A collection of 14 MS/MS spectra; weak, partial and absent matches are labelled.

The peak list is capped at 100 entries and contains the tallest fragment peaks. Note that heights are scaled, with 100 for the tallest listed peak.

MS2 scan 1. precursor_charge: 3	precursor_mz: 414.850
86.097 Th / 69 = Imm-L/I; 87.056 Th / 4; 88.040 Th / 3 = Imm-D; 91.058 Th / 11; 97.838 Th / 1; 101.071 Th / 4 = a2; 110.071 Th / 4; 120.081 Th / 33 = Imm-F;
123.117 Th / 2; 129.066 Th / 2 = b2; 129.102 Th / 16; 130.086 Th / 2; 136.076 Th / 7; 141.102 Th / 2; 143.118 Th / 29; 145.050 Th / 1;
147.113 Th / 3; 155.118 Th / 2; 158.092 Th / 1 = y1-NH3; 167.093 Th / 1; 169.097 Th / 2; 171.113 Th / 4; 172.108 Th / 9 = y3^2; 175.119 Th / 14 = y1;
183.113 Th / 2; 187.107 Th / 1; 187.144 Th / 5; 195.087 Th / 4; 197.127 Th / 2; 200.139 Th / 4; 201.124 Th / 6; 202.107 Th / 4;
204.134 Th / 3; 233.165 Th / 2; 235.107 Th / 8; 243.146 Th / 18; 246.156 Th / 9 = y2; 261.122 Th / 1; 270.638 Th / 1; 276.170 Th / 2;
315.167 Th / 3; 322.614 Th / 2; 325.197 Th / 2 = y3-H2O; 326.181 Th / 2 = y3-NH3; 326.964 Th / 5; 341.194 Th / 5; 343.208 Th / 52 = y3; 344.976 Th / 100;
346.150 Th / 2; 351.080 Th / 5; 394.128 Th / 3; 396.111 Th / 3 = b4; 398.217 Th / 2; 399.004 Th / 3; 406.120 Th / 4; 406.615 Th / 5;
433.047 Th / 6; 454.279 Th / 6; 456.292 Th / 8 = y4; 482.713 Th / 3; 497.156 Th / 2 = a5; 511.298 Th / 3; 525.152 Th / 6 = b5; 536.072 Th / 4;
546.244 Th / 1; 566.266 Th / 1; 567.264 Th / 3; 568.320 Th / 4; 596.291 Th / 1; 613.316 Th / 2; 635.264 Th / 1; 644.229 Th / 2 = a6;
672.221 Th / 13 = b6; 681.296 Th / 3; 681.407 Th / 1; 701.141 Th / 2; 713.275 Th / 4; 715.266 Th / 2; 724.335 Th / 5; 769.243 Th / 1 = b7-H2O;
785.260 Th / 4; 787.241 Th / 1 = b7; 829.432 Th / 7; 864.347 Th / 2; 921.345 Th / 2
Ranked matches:
* AGDQEFDLPAR, carrying an aluminium ion in place of three protons (+23.958 Da) at an undetermined site | good

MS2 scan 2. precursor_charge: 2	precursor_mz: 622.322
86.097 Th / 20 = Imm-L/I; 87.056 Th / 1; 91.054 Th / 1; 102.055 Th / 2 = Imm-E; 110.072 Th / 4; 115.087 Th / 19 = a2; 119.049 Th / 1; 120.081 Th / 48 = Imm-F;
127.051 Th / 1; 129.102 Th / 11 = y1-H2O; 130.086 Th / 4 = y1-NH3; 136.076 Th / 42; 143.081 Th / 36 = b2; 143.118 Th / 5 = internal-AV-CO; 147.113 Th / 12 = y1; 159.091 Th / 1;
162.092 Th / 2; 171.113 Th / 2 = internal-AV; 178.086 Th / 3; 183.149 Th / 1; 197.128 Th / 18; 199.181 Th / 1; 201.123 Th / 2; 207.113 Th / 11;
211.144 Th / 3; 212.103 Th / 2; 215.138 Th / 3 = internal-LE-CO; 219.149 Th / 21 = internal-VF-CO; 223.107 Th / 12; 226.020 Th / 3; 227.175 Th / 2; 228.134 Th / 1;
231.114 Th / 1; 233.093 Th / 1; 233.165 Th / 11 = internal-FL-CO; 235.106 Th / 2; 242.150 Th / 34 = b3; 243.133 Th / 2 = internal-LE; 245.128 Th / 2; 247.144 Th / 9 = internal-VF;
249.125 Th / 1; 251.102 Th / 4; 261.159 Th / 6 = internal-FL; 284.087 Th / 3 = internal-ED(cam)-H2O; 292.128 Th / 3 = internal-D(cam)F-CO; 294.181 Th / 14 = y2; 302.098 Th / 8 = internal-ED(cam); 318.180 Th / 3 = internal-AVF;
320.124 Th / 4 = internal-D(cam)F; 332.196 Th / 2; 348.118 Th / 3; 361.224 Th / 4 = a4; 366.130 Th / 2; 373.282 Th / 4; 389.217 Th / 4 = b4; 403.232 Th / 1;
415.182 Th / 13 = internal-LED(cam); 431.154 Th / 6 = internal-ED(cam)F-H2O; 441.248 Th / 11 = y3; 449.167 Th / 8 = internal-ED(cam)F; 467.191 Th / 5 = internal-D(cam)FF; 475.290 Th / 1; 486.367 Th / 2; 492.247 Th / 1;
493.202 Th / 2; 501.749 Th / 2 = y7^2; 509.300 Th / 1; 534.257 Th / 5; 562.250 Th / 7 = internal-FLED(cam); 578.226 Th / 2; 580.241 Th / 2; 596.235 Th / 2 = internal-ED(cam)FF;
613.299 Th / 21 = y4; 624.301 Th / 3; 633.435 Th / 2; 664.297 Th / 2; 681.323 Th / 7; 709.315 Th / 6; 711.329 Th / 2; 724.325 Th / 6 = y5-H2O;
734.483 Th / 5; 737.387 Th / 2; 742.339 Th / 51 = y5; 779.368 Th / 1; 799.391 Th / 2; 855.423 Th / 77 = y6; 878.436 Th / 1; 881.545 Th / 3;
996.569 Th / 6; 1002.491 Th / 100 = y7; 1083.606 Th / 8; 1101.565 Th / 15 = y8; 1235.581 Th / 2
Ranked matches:
* AAVFLED(cam)FFK | fair

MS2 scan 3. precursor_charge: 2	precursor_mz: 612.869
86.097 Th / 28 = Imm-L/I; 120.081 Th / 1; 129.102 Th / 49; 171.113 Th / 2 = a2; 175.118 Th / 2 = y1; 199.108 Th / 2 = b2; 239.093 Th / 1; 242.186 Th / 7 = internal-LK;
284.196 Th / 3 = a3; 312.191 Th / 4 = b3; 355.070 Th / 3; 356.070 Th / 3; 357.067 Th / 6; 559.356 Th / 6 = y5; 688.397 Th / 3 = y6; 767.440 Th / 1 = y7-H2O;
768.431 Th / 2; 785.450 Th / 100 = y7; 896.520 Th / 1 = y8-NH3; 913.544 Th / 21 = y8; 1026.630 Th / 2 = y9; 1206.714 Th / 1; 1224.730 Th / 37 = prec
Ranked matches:
* (fo)-GILKPEGLLTR | good
Mods: formylation on the N-terminus

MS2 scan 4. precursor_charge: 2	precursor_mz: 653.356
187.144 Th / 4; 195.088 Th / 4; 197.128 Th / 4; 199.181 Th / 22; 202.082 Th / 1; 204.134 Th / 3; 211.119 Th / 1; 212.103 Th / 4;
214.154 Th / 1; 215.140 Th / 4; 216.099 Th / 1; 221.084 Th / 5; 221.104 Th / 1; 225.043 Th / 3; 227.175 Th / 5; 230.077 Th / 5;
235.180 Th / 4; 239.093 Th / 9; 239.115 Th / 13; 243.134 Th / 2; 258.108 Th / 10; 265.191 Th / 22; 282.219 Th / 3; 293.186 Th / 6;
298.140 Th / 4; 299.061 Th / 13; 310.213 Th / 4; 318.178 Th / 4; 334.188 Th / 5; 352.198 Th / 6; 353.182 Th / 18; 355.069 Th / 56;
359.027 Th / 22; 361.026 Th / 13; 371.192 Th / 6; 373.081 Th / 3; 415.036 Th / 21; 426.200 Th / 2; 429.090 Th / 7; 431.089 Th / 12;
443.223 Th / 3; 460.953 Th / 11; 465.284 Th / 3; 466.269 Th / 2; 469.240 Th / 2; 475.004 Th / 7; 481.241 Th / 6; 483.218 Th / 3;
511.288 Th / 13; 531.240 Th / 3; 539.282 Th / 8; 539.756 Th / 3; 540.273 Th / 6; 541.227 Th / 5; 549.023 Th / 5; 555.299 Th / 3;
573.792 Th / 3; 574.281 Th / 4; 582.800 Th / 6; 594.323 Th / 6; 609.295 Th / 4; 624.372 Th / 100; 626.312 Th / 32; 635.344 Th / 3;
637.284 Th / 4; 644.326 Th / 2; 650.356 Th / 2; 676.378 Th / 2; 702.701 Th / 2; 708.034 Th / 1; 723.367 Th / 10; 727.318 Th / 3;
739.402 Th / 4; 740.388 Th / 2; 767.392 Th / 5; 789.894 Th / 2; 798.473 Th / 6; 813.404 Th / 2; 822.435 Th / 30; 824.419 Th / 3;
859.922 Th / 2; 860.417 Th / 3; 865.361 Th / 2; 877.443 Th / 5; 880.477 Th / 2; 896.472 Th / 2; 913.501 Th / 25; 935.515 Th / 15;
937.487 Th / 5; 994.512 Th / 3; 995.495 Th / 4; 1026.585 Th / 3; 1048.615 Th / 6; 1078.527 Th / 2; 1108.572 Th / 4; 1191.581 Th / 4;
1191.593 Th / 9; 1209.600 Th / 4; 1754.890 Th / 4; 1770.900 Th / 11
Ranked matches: unknown

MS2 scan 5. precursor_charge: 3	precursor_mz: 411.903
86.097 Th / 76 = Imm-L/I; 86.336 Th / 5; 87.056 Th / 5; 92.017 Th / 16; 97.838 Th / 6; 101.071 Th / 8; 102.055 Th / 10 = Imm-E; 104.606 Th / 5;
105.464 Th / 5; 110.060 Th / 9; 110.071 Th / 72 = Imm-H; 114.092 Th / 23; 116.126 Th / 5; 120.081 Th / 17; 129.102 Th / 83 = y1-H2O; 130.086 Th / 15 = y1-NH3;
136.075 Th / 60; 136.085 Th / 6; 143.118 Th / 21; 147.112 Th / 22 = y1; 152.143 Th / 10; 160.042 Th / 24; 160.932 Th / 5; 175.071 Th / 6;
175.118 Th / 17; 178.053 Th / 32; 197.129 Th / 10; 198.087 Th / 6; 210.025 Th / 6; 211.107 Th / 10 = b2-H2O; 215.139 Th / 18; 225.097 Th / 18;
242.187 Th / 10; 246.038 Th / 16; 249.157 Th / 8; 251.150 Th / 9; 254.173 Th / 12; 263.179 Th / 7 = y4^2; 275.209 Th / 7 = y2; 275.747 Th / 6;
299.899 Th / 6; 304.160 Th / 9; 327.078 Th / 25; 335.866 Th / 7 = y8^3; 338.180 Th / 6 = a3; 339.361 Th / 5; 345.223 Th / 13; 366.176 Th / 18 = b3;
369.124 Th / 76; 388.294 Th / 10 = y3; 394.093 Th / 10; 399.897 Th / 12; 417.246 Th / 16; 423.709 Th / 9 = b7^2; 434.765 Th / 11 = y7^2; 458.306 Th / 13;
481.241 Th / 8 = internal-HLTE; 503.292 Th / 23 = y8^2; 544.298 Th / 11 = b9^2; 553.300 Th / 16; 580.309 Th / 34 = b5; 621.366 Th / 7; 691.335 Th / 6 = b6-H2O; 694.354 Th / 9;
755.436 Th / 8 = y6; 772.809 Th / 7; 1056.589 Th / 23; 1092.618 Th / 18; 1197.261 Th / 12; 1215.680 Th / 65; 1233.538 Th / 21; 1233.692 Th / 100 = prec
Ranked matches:
* IS(fo)HLTEHLKK | tentative
* (fo)-ISHLTEHLKK | tentative
The fragments leave the site open.

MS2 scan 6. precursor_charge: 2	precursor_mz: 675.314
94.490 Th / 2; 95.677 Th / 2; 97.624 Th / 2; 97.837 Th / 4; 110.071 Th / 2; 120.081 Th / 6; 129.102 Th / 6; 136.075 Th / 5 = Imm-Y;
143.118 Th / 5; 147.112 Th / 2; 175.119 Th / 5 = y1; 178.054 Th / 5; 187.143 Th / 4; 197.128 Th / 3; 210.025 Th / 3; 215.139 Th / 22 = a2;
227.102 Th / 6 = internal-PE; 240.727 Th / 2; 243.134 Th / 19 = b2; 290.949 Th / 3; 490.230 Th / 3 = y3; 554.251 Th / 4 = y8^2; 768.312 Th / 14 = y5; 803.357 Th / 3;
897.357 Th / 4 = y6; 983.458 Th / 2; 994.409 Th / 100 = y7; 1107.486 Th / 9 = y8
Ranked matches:
* EILPEYDEE(cam)R | speculative
* EILPEYDE(cam)ER | speculative
The fragments leave the site open.

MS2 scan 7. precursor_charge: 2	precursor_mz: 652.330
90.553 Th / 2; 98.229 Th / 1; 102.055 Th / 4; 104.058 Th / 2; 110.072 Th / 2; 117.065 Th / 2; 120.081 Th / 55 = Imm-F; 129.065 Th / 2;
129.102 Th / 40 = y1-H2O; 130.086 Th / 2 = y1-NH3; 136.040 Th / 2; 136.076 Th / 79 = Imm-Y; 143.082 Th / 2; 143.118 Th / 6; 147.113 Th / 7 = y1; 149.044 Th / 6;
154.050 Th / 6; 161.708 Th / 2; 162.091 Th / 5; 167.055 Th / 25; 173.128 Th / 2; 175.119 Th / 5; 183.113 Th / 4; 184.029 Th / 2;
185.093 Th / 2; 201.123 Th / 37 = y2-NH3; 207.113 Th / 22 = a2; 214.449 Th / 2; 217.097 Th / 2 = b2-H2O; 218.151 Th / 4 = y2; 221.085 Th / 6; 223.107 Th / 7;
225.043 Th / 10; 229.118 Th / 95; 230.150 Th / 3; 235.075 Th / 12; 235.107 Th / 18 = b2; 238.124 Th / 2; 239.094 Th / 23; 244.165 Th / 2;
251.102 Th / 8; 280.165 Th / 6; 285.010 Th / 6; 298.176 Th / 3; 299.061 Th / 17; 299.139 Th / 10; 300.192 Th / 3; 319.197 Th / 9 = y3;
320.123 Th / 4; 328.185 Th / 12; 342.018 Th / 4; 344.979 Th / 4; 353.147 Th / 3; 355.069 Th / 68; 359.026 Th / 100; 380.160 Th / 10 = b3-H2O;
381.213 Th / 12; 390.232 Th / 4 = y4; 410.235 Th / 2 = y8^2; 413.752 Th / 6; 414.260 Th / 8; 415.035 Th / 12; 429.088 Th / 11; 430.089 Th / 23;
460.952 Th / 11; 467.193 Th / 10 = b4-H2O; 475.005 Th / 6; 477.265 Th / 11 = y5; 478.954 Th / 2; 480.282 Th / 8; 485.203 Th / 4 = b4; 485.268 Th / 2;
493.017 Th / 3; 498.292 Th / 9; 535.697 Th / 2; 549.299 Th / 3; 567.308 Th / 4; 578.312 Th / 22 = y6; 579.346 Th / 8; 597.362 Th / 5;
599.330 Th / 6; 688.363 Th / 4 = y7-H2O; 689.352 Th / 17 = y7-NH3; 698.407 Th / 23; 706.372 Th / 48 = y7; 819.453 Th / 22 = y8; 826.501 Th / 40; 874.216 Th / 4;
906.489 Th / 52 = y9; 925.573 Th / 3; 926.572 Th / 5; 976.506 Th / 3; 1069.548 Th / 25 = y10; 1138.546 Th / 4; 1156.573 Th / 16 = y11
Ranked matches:
* FSYSIQTSATAK | firm
Mods: none; Termini: one end was not made by the enzyme

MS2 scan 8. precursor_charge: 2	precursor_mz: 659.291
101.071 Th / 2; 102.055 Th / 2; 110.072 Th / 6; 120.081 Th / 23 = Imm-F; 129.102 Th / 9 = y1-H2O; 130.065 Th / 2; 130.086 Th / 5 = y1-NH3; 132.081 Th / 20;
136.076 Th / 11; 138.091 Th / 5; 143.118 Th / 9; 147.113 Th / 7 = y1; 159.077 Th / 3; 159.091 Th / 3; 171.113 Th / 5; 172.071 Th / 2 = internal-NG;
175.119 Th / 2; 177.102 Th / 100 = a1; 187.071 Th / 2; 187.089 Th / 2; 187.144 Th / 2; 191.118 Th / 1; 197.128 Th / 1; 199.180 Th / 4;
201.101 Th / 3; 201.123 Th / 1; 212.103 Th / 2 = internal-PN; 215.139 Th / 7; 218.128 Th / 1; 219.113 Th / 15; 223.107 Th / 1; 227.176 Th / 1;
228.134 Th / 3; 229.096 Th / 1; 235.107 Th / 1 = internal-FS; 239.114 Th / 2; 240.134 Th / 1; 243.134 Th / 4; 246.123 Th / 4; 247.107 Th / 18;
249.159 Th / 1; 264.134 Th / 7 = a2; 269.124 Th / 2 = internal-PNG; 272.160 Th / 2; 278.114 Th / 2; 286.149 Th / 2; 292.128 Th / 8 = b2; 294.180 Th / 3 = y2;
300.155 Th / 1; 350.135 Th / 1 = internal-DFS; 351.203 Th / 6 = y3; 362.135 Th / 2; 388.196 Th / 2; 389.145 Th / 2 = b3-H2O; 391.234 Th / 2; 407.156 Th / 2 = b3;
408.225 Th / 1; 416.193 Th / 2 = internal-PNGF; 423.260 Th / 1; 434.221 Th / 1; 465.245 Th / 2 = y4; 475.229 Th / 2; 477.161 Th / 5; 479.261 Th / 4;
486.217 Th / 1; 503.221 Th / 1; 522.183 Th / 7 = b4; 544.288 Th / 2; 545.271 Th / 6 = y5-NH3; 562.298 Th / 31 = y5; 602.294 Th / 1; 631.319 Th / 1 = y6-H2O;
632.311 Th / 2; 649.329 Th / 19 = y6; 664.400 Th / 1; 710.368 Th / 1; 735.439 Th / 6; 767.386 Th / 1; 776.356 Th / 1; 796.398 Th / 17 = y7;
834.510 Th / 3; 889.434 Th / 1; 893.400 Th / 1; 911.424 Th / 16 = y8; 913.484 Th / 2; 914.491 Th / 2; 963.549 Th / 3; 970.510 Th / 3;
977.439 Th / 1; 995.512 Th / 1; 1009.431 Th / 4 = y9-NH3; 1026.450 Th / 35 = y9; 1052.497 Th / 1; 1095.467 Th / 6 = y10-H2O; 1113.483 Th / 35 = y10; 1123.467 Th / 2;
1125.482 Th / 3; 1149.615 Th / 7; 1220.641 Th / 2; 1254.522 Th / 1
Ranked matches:
* (cam)-FSDDFSPNGFK | fair

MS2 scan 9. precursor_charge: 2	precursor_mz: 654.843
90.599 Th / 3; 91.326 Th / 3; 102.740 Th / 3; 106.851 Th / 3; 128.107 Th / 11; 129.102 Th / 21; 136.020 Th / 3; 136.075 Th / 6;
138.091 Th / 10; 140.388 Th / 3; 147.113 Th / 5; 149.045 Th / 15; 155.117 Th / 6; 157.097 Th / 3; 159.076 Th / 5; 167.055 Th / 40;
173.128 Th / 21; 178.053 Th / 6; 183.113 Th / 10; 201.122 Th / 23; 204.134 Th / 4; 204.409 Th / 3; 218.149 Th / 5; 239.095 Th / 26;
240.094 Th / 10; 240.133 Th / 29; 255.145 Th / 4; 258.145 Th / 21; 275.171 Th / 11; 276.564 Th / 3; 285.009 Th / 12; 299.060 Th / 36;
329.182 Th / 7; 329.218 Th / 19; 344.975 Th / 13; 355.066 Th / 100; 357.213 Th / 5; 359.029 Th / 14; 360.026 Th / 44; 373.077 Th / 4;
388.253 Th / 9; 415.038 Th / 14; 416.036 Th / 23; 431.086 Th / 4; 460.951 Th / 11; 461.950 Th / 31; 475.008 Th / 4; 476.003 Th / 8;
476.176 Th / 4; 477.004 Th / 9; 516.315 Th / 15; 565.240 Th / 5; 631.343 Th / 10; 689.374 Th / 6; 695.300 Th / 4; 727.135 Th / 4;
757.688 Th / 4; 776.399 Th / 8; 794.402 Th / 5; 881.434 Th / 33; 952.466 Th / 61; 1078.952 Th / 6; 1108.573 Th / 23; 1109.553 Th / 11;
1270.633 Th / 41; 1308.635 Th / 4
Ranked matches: unassigned

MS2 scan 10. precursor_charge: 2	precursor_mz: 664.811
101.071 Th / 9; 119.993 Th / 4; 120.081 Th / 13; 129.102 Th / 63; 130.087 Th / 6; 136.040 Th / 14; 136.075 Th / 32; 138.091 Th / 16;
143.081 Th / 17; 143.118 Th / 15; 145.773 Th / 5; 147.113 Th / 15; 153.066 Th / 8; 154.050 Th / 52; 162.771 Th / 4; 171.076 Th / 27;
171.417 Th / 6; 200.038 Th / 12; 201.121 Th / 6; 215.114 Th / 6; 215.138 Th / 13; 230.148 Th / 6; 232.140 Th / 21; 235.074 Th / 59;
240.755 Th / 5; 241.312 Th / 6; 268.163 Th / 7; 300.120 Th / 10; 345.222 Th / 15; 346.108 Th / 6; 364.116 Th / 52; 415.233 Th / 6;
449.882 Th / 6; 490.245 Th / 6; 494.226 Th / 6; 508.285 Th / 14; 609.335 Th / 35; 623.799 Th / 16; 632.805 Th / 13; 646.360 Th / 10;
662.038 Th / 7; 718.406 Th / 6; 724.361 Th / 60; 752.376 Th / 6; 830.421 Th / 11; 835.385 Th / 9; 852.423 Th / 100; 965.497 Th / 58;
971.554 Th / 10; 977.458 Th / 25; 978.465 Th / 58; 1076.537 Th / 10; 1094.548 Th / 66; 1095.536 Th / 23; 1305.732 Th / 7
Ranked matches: no peptide assigned

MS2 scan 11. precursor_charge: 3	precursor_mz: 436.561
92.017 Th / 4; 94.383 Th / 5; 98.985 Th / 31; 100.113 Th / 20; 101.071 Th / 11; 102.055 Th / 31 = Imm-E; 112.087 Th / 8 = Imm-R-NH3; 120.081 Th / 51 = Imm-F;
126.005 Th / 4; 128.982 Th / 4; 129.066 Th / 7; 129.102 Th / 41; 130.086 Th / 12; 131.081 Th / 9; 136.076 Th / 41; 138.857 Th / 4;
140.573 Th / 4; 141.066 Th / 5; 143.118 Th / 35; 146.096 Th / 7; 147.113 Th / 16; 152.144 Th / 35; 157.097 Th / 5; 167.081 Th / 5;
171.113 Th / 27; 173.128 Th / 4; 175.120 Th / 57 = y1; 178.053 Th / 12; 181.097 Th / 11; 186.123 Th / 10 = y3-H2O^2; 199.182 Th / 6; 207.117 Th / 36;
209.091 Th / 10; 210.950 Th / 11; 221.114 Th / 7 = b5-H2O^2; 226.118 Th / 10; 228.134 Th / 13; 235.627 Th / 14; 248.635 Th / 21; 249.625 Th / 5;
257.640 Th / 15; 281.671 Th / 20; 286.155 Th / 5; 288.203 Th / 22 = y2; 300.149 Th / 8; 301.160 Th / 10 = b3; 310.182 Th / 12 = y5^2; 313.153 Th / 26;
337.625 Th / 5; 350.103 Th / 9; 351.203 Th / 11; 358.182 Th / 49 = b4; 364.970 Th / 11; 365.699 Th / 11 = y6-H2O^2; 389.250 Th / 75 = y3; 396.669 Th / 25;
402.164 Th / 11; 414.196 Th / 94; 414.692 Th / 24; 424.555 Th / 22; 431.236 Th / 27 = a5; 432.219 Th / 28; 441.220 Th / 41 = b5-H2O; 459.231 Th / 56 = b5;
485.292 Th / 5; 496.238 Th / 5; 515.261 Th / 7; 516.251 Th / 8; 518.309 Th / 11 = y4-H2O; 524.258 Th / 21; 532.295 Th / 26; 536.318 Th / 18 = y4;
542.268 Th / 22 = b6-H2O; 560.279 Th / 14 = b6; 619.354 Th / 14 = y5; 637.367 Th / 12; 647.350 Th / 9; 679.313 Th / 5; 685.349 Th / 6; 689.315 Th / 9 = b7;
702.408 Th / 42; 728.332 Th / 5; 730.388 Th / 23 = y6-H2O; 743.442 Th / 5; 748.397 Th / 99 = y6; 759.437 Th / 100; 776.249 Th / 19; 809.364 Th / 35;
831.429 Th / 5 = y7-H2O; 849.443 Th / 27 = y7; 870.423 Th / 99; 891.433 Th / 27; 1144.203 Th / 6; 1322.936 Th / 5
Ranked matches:
* RGSGTTET(-h2o)FTIR | fair
* RGSGTTE(-h2o)TFTIR | speculative
The fragments leave the site open.

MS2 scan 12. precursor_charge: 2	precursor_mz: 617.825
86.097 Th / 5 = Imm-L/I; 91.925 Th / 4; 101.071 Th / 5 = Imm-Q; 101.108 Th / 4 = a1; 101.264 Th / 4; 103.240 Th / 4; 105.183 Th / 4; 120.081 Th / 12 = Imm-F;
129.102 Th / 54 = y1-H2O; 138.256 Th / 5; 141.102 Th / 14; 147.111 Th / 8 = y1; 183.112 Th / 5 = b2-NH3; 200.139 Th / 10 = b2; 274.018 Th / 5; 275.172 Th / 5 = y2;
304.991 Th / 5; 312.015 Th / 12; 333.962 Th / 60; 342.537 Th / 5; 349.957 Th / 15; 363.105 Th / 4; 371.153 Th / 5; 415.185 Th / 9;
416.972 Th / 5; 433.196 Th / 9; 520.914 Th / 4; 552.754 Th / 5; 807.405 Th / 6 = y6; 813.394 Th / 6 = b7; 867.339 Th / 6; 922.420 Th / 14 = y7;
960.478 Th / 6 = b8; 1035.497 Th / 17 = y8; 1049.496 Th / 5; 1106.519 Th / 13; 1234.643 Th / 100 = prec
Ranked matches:
* KAIDAE(cam)QFQK | fair
* KAID(cam)AEQFQK | speculative
The fragments leave the site open.

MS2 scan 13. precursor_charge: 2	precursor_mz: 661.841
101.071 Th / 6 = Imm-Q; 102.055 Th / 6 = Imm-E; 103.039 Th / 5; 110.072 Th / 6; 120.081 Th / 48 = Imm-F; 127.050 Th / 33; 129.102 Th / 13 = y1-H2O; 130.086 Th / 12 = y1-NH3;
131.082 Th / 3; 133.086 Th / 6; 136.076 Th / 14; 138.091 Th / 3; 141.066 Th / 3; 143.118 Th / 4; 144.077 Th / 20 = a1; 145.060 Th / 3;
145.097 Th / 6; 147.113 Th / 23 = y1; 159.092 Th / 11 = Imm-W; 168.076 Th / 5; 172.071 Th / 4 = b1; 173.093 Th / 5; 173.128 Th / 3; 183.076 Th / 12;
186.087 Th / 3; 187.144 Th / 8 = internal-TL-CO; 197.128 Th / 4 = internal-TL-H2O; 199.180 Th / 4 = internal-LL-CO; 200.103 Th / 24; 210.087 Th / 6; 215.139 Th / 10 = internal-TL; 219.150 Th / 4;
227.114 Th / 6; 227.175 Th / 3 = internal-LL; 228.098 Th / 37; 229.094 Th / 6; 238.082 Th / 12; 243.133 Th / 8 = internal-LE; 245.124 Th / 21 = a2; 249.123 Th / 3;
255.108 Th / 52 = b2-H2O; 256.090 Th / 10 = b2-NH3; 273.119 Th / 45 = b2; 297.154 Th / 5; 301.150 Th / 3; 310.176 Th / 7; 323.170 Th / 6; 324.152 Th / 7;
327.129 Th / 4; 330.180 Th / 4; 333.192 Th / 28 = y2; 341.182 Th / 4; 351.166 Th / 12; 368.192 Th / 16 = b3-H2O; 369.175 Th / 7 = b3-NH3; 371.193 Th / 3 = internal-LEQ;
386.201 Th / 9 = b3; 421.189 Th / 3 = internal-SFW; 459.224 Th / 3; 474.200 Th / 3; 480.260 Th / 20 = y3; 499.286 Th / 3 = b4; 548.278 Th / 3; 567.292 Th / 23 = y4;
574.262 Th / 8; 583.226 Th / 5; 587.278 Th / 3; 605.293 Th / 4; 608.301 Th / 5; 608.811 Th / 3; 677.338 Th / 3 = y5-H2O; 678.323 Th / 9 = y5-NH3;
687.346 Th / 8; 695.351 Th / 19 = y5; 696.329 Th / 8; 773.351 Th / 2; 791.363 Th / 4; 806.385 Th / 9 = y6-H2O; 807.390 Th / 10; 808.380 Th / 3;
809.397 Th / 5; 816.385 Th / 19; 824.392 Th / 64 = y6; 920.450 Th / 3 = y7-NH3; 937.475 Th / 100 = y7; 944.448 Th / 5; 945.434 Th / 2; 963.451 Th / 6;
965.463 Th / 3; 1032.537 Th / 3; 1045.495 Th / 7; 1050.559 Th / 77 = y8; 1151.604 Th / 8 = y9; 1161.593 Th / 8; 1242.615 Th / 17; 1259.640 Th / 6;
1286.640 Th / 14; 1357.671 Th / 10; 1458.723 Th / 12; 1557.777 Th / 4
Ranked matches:
* (cam)-NTLLEQSFWK | good
Mods: carbamidomethylation on the N-terminus

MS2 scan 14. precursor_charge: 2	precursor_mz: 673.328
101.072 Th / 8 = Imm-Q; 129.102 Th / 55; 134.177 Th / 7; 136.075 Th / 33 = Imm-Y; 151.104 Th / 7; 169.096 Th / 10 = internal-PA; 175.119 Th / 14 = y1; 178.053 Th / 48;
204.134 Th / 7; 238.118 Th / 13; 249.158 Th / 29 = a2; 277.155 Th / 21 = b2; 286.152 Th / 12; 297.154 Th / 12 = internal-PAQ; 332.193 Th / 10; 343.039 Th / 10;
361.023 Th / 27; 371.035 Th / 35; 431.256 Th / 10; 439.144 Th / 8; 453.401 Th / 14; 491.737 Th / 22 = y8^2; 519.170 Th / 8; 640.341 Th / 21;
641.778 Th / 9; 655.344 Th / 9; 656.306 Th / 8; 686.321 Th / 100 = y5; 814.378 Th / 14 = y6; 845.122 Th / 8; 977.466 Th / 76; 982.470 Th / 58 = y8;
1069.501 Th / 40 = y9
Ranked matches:
* IYSPAQPNE(cam)NR | fair

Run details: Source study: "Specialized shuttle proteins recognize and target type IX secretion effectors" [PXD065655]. In terms of species, the sample is from Flavobacterium johnsoniae. Proteolysis was carried out with trypsin. The mass spectrometer used for acquisition was Q Exactive Plus. Peaks come from MaxQuant's processed lists, in which most multiply charged fragments are given as 1+.